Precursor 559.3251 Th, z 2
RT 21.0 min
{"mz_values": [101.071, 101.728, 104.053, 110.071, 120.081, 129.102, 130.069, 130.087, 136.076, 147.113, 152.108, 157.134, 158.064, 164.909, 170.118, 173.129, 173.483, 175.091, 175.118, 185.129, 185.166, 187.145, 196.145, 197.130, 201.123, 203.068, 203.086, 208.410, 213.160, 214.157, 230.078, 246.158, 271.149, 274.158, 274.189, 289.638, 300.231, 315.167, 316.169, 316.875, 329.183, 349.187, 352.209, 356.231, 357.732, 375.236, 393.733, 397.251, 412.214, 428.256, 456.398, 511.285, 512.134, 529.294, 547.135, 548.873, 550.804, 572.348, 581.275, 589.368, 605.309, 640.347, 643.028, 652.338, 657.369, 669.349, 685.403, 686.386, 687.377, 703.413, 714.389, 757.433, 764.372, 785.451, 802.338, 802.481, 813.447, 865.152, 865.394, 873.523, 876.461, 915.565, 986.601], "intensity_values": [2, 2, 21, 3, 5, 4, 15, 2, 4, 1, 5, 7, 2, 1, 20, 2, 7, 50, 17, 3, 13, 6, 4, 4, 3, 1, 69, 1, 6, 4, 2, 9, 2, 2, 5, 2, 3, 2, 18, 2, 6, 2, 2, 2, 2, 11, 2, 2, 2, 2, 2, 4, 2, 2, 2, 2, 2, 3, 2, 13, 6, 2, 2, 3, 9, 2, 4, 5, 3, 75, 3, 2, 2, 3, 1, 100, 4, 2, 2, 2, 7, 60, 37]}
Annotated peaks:
m/z 175.118: y1 +R
m/z 274.189: y2 +V
m/z 375.236: y3 +T
m/z 589.368: y4 +K(hib)
m/z 703.413: y5 +N
m/z 352.209: y5^2
m/z 802.481: y6 +V
m/z 915.565: y7 +I
m/z 986.601: y8 +A
m/z 203.086: b2 +MA
m/z 316.169: b3 +I
m/z 572.348: y4-17
m/z 685.403: y5-18
m/z 686.386: y5-17
m/z 785.451: y6-17
m/z 175.091: a2
m/z 157.134: internal-AI-28
m/z 173.129: internal-TV-28
m/z 185.129: internal-AI
m/z 185.166: internal-IV-28
m/z 201.123: internal-TV
m/z 213.160: internal-IV
m/z 329.183: internal-NK(hib)
m/z 104.053: Imm-M
Ranking:
  MAIVNK(hib)TVR - high, 90%
Theoretical neutral mass: 1116.6325 Da | Precursor mass error: +2.8 ppm | Share of listed intensity explained: 73% | Bond coverage: 8 of 8 | Protein match: Dynamin-1 (Dnm1, P39053) | Taxon: Mus musculus | Termini: one end was not made by the enzyme | Residues whose order the peaks leave open: none

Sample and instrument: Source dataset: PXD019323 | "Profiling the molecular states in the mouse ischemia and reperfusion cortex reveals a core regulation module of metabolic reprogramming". Origin (species): Mus musculus. Proteins were digested with trypsin. The spectra come from Q Exactive Plus, and fragmentation was by HCD.